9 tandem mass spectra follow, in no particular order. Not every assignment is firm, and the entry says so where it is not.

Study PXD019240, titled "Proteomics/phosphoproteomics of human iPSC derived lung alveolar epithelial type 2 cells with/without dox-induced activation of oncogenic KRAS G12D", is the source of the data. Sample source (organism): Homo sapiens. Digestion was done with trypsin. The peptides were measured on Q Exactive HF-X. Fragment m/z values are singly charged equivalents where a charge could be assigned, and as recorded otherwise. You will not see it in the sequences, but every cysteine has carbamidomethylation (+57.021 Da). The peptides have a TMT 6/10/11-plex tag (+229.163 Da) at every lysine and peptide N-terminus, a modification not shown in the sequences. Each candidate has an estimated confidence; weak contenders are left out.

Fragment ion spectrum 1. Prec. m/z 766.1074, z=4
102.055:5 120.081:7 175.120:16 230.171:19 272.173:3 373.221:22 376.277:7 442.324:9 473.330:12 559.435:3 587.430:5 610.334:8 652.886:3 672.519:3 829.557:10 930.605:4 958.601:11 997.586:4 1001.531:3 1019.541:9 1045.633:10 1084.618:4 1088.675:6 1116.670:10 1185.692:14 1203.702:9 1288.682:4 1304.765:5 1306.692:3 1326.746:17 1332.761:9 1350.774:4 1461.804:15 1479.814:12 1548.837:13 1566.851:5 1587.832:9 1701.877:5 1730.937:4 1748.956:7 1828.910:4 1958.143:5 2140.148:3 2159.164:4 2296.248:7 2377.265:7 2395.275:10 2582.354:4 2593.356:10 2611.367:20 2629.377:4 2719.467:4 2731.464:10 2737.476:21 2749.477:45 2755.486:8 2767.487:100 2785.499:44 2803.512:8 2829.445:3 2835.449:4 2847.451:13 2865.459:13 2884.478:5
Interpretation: KLEESASFESLS[+79.9663]PSS[+79.9663]RPAS[+79.9663]PTR (0.40) / KLEESASFESLS[+79.9663]PS[+79.9663]SRPAS[+79.9663]PTR (0.40) / KLEESASFESLSPS[+79.9663]S[+79.9663]RPAS[+79.9663]PTR (0.10)
The fragments leave the site open.
Protein's organism: Homo sapiens
Observed mass: 3060.400 Da
Peak assignments for the first candidate:
imm. E	102.055
imm. F	120.081
y1	175.120
tag ion	230.171
y3	373.221
a1	559.435
b1	587.430
y6-H3PO4	610.334
a2	672.519
b3	829.557
a4	930.605
b4	958.601
b5	1045.633
a6	1088.675
b6	1116.670
b7-H2O	1185.692
b7	1203.702
b8-H2O	1332.761
b8	1350.774
b9-H2O	1461.804
b9	1479.814
b10-H2O	1548.837
b10	1566.851
b12-H3PO4	1748.956
b12-H2O	1828.910

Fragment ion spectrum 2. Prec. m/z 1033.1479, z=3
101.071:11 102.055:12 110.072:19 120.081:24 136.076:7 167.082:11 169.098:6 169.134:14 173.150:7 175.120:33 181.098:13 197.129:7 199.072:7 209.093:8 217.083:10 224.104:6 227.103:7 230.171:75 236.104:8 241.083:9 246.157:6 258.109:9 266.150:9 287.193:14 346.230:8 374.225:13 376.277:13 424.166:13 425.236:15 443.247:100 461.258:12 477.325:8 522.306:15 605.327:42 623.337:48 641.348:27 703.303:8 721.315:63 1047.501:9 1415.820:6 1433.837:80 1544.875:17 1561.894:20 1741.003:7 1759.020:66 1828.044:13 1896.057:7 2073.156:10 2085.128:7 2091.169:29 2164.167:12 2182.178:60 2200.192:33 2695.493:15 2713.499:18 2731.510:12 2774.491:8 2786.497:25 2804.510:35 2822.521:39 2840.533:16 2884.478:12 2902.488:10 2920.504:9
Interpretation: GSS[+79.9663]PT[+79.9663]PPCS[+79.9663]PVQPSKQLEYLAR (0.35)
Observed mass: 3096.422 Da
Peak assignments:
imm. Q	101.071
imm. E	102.055
imm. Y	136.076
y1	175.120
tag ion	230.171
y2	246.157
b1	287.193
a2	346.230
b2	374.225
b3-H3PO4	443.247
y4	522.306
b5-H3PO4	721.315
y10-H2O	1415.820
y10	1433.837
y11-NH3	1544.875
y11	1561.894
y13-NH3	1741.003

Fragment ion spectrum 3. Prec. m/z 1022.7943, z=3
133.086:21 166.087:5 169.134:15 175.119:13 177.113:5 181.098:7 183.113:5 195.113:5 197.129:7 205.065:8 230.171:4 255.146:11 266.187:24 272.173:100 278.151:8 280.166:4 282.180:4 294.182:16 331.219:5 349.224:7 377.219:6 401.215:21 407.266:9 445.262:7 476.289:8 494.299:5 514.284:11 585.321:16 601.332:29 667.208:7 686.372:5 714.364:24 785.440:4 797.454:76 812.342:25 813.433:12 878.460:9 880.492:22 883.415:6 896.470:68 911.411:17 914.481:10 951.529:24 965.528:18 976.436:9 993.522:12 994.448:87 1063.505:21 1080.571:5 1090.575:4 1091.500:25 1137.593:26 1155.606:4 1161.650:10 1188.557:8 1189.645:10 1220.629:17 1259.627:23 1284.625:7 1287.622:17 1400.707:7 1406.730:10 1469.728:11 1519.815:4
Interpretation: TNS[+79.9663]AEVT[+79.9663]PPVLSVM[+15.9949]GEAT[+79.9663]PVSIEPR (0.98)
Backbone bonds with an ion: 9 of 24
Protein's organism: Homo sapiens
Observed mass: 3065.361 Da
Peak assignments:
internal-PV-CO	169.134
y1	175.119
internal-PP	195.113
internal-PV	197.129
internal-M[+15.9949]G	205.065
tag ion	230.171
y2-NH3	255.146
y2	272.173
internal-PPV	294.182
b1	331.219
y3	401.215
internal-PPVL	407.266
b2	445.262
internal-PPVLS	494.299
b3-H3PO4	514.284
b4-H3PO4	585.321
y5	601.332
b5-H3PO4	714.364
y7	797.454
b5	812.342
b6-H3PO4	813.433
y8-H3PO4	880.492
a6	883.415
b6	911.411
y9-H3PO4	951.529
b7-H3PO4	994.448
y10-H3PO4	1080.571
b8-H3PO4	1091.500
y11-H3PO4	1137.593
b9-H3PO4	1188.557
y12-H3PO4	1284.625
b10-H3PO4	1287.622
b11-H3PO4	1400.707

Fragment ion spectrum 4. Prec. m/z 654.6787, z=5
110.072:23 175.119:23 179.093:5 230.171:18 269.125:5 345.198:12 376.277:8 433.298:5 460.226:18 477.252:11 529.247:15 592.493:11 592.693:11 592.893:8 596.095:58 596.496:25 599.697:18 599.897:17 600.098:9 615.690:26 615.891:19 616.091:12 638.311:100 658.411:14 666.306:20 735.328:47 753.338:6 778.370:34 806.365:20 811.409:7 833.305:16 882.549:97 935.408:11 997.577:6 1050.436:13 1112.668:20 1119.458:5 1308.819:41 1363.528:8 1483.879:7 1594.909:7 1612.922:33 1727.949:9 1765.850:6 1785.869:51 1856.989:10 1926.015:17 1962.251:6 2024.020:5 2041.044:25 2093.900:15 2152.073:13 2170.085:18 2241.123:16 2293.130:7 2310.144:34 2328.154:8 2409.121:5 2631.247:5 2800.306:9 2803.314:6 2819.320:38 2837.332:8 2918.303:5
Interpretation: DDS[+79.9663]HS[+79.9663]AEDS[+79.9663]EDEKEDHKNVR (0.98)
Backbone bonds with an ion: 9 of 19
Protein's organism: Homo sapiens
Observed mass: 3268.357 Da
Peak assignments:
imm. H	110.072
y1	175.119
tag ion	230.171
b1	345.198
b2	460.226
b3-H3PO4	529.247
b4-H3PO4	666.306
b5-H3PO4	833.305
y5	882.549
y6	997.577
y8	1483.879
y9-H2O	1594.909
y9	1612.922
y10	1727.949
y11	1856.989
y12-H3PO4	1926.015
y13-H3PO4	2041.044
y14-H3PO4	2170.085
y15-H3PO4	2241.123

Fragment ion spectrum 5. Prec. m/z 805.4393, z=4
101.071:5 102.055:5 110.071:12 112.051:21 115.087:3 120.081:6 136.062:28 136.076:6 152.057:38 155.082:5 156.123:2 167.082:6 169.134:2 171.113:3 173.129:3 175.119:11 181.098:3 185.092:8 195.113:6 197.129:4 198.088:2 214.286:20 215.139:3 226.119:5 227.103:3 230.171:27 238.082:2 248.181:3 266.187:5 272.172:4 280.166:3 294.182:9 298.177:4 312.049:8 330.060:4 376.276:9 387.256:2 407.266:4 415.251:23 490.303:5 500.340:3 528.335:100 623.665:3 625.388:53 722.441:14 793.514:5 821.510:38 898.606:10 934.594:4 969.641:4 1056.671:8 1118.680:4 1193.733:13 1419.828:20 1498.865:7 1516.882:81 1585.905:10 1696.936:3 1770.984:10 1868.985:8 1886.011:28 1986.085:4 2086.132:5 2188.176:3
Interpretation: NALPPVLTTVN[+0.9840]GQS[+79.9663]PPEHSAPAKVVR (0.90)
Backbone bonds with an ion: 14 of 25
Protein's organism: Homo sapiens
Observed mass: 3217.728 Da
Peak assignments:
imm. Q	101.071
imm. E	102.055
imm. H	110.071
internal-PV-CO	169.134
y1	175.119
internal-PP	195.113
internal-PV	197.129
internal-LT	215.139
internal-PE	227.103
tag ion	230.171
internal-PPV	294.182
a2	387.256
internal-LPPV	407.266
b2	415.251
a3	500.340
b3	528.335
y15^3	623.665
b4	625.388
b5	722.441
a6	793.514
b6	821.510
y6	898.606
b7	934.594
y7	969.641
y8	1056.671
b9-H2O	1118.680
y9	1193.733
y11	1419.828
y12-H2O	1498.865
y12	1516.882
y13-H3PO4	1585.905
y15-H3PO4	1770.984
y16-H3PO4	1886.011
y18-H3PO4	2086.132

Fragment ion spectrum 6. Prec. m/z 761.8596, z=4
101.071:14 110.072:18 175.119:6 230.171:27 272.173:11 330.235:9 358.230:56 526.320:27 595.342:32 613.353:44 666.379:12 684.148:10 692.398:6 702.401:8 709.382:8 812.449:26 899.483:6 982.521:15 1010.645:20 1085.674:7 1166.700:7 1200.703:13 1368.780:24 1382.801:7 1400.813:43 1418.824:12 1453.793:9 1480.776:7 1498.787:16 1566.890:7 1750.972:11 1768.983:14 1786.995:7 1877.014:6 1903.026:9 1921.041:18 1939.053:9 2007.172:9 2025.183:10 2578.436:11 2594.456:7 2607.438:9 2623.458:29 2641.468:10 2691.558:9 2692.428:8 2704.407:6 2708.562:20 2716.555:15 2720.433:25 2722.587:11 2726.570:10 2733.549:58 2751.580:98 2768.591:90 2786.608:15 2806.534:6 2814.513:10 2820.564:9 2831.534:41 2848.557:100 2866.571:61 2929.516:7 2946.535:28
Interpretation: QPASAQST[+79.9663]PSTT[+79.9663]PHSS[+79.9663]PKQRPR (0.35) / QPASAQSTPS[+79.9663]TT[+79.9663]PHSS[+79.9663]PKQRPR (0.15) / QPASAQSTPST[+79.9663]T[+79.9663]PHSS[+79.9663]PKQRPR (0.15) / QPASAQST[+79.9663]PSTT[+79.9663]PHS[+79.9663]SPKQRPR (0.10)
The fragments leave the site open.
Observed mass: 3043.409 Da
Peak assignments for the first candidate:
imm. Q	101.071
imm. H	110.072
y1	175.119
tag ion	230.171
y2	272.173
a1	330.235
b1	358.230
b3	526.320
b4-H2O	595.342
b4	613.353
b5-H2O	666.379
b6	812.449
b7	899.483
b8-H3PO4	982.521
y6	1010.645
y8-H3PO4	1166.700
y10-H3PO4	1400.813
y10-H2O	1480.776
y10	1498.787

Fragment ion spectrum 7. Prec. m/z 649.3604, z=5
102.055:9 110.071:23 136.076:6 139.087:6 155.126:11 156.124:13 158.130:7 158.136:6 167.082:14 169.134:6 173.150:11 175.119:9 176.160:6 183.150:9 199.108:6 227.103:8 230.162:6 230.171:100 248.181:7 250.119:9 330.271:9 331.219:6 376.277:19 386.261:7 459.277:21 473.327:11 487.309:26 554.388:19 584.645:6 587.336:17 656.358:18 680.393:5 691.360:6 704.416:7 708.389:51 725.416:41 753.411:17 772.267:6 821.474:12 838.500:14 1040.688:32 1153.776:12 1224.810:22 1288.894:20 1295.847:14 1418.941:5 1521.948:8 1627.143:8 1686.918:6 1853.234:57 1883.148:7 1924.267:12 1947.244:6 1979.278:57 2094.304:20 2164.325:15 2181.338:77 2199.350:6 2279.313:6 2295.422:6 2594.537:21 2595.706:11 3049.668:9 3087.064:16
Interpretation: TQQS[+79.9663]PIS[+79.9663]N[+0.9840]GSPELGIKKKPR (0.85)
Backbone bonds with an ion: 7 of 19
Protein's organism: Homo sapiens
Observed mass: 3241.766 Da
Peak assignments:
imm. E	102.055
y1	175.119
tag ion	230.171
b1	331.219
b2	459.277
b3	587.336
b4-H3PO4	656.358
b5-H3PO4	753.411
y8	1627.143
y10	1853.234
y12-H2O	1979.278
y13-H2O	2094.304
y14-H3PO4	2181.338
y14	2279.313

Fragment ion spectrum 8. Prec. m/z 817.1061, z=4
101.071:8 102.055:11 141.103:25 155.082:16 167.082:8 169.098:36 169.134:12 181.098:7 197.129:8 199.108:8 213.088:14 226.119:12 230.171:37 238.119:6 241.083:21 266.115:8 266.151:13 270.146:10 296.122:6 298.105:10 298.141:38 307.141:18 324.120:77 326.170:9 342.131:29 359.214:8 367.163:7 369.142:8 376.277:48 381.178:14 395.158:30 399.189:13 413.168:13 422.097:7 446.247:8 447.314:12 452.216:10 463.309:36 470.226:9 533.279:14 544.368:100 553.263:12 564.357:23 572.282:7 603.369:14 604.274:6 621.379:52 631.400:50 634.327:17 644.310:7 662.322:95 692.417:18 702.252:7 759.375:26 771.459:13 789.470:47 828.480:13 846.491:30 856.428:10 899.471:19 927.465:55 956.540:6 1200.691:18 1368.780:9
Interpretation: ESSEPPAPAS[+79.9663]S[+79.9663]PEAAS[+79.9663]PTEQGPAGTSK (0.60) / ESSEPPAPASS[+79.9663]PEAAS[+79.9663]PT[+79.9663]EQGPAGTSK (0.20) / ESSEPPAPAS[+79.9663]S[+79.9663]PEAASPT[+79.9663]EQGPAGTSK (0.05)
The fragments leave the site open.
Protein's organism: Homo sapiens
Observed mass: 3264.395 Da
Peak assignments for the first candidate:
imm. Q	101.071
imm. E	102.055
internal-GPA	226.119
tag ion	230.171
internal-PPA	266.151
internal-PEA	298.141
b1	359.214
y1	376.277
b2	446.247
y2	463.309
b3	533.279
y3	564.357
y4-H2O	603.369
y4	621.379
a4	634.327
b4-H2O	644.310
b4	662.322
y5	692.417
b5	759.375
y6-H2O	771.459
y6	789.470
y7-H2O	828.480
y7	846.491
b6	856.428
a7	899.471
b7	927.465
y8-H2O	956.540

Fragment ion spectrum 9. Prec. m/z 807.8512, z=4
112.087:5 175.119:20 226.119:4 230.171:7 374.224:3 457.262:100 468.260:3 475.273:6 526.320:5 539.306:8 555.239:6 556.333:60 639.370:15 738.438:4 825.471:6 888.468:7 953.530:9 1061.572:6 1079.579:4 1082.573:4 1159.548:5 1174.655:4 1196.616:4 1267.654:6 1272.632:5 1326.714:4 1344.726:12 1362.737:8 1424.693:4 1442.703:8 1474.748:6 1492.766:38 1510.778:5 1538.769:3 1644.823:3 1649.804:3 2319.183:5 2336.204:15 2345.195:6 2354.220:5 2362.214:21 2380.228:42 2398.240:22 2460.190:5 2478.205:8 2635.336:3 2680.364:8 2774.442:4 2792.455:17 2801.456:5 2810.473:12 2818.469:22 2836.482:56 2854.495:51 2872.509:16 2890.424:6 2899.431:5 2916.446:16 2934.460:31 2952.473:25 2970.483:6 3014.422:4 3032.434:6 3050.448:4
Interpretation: SGT[+79.9663]PPRQGSIT[+79.9663]S[+79.9663]PQANEQSVT[+79.9663]PQRR (0.60) / SGT[+79.9663]PPRQGS[+79.9663]ITS[+79.9663]PQANEQSVT[+79.9663]PQRR (0.35)
The fragments leave the site open.
Protein's organism: Homo sapiens
Observed mass: 3227.376 Da
Peak assignments for the first candidate:
imm. R-NH3	112.087
y1	175.119
tag ion	230.171
b2	374.224
b3-H3PO4	457.262
b7-H3PO4^2	468.260
y4-NH3	539.306
b3	555.239
y4	556.333
y5-H3PO4	639.370
y6-H3PO4	738.438
y7-H3PO4	825.471
y8-H3PO4	953.530
b9-H3PO4	1079.579
y9-H3PO4	1082.573
b9-H2O	1159.548
y10-H3PO4	1196.616
y11-H3PO4	1267.654
b10-H2O	1272.632
y13-H3PO4	1492.766